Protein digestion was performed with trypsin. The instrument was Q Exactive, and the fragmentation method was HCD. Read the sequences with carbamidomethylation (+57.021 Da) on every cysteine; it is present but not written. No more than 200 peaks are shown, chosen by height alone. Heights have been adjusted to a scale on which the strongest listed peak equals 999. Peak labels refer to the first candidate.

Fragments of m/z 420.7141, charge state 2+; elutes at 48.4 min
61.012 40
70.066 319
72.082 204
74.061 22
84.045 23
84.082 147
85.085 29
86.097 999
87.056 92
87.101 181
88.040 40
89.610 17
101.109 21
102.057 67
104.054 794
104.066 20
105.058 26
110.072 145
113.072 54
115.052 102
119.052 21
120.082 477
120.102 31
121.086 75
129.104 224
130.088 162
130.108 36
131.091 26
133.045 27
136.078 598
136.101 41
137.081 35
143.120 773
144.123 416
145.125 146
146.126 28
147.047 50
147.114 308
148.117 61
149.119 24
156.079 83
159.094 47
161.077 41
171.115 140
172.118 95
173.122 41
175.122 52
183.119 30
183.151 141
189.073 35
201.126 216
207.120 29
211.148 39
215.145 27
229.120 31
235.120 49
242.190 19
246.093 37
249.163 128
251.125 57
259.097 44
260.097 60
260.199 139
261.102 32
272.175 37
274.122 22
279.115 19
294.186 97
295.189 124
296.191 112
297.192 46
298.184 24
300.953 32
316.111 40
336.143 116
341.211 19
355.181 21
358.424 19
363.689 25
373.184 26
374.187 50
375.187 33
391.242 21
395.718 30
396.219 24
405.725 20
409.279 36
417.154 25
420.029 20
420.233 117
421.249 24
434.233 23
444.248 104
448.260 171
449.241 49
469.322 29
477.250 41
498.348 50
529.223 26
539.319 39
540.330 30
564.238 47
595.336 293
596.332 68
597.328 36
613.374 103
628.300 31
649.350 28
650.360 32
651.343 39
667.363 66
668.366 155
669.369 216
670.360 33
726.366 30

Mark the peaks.
147.114 is y(1) | 260.199 is y(2) | 391.242 is y(3) | 448.260 is y(4) | 595.336 is y(5) | 726.366 is y(6) | 363.689 is y(6)++ | 115.052 is b(2) | 246.093 is b(3) | 129.104 is y(1)-H2O | 130.088 is y(1)-NH3 | 242.190 is y(2)-H2O | 355.181 is y(6)-NH3++ | 87.056 is a(2) | 336.143 is internal GMF | 84.082 is imm(K-NH3) | 86.097 is imm(L/I) | 101.109 is imm(K) | 104.054 is imm(M) | 120.082 is imm(F) | 85.085 is imm(K-NH3) 13C | 87.101 is imm(L/I) 13C | 105.058 is imm(M) 13C | 121.086 is imm(F) 13C | 130.108 is y(1)-H2O 13C | 131.091 is y(1)-NH3 13C | 148.117 is y(1) 13C

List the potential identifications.
- GGMFGMLK, very high

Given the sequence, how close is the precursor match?
By calculation the m/z is 420.7090, which means an error of +12.2 ppm.

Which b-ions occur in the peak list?
b2 and b3.

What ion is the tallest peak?
The peak at m/z 86.097 belongs to imm(L/I), i.e. the immonium ion of leucine or isoleucine.

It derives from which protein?
Signal recognition particle receptor subunit alpha (SRPRA, P08240), residues 318 to 325.